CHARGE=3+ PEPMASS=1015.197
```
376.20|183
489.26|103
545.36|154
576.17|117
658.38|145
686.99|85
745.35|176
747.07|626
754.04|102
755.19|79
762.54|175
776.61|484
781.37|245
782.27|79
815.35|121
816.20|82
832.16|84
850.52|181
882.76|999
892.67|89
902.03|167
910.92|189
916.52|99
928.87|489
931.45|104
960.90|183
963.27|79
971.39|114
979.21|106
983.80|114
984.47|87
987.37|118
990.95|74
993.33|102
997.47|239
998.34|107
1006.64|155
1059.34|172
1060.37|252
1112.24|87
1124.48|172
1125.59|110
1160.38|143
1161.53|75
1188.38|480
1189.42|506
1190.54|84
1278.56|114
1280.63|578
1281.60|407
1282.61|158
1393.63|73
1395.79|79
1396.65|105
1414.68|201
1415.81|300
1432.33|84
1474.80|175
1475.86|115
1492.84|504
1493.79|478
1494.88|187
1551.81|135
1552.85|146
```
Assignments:
376.20  y1 +K(tmt)
489.26  y2 +I
781.37  y4 +YE
1124.48  y7 +ITE
1280.63  y9 +GV
1395.79  y10 +N(deam)
1492.84  y11 +P
747.07  y11²⁺
815.35  y12²⁺ +H
928.87  y14²⁺ +PE
545.36  b3 +(tmt)-SVE
658.38  b4 +L
745.35  b5 +S
931.45  b6 +W
1188.38  b8 +QE
1414.68  b10 +PE
1551.81  b11 +H
776.61  b11²⁺
882.76  b13²⁺ +PN(deam)
910.92  b14²⁺ +G
960.90  b15²⁺ +V
1278.56  b20²⁺
1396.65  b10-H2O
902.03  b14-H2O²⁺
993.33  y15²⁺ or y6-H2O
782.27  y4 13C
1125.59  y7 13C
1281.60  y9 13C
1493.79  y11 13C
1552.85  b11 13C
Top hit: (tmt)-SVELSWQEPEHPN(deam)GVITEYEIK(tmt)
Probability: 98%
Modifications: a TMT 6/10/11-plex tag on the N-terminus, deamidation on N13 and a TMT 6/10/11-plex tag on K22 | Chemical formula: C132[13C]8H213N29[15N]2O44 | Bond coverage: 14 of 21 | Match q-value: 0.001 | Protein: Ephrin type-A receptor 7 (EPHA7, Q15375) | Location: 458-479

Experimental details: Sample: Homo sapiens. Sample conditions: material: cells (streptavidin-enriched proximity-labeled proteins); genotype: doxycycline-inducible AT1R-APEX overexpression; extract: biotin-streptavidin enrichment; method: TMT multiplexed labeling, Orbitrap. Protein digestion was performed with trypsin. Fragmentation: CID. The fragment scans are low resolution (about ±0.5 m/z).